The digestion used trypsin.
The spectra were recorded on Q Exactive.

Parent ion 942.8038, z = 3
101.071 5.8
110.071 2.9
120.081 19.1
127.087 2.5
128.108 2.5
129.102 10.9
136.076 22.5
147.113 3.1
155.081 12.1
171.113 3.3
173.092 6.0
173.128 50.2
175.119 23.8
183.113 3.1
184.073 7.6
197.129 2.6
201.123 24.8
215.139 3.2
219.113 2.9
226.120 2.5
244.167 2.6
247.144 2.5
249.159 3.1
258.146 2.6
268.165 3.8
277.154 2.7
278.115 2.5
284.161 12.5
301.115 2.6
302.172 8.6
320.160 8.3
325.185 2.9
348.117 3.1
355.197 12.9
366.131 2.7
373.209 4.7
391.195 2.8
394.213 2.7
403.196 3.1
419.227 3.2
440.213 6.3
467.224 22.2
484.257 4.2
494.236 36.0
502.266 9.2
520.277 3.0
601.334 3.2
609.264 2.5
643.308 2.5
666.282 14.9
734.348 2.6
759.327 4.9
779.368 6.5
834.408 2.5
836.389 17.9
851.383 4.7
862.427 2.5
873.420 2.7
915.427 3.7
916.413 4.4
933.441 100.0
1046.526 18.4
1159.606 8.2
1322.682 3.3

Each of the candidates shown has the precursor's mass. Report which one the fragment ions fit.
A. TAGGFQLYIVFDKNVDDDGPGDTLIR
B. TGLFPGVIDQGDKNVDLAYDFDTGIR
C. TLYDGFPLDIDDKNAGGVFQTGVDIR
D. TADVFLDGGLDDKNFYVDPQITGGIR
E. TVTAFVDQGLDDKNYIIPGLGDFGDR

E = TVTAFVDQGLDDKNYIIPGLGDFGDR. Matching b and y ions: 2 for A, 3 for B, 2 for C, 2 for D and 17 for E.

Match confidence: confident, 99%
What each peak is:
101.071  Q immonium
120.081  F immonium
127.087  internal PG-CO
136.076  Y immonium
155.081  internal PG
171.113  internal GL
173.092  internal TA
173.128  a2
175.119  y1
183.113  b2-H2O
201.123  b2
219.113  internal AF
247.144  internal FV
249.159  internal YI-CO
268.165  internal IPG
277.154  internal YI
278.115  internal NY
284.161  b3-H2O
301.115  internal DQG
302.172  b3
320.160  internal TAF
325.185  internal PGLG
355.197  b4-H2O
373.209  b4
391.195  internal NYI
419.227  internal VTAF
440.213  internal PGLGD
467.224  y9^2
494.236  y4
502.266  b5-H2O
520.277  b5
601.334  b6-H2O
609.264  y5
666.282  y6
779.368  y7
834.408  b15^2
836.389  y8
862.427  b8
915.427  y9-H2O
916.413  y9-NH3
933.441  y9
1046.526  y10
1159.606  y11
1322.682  y12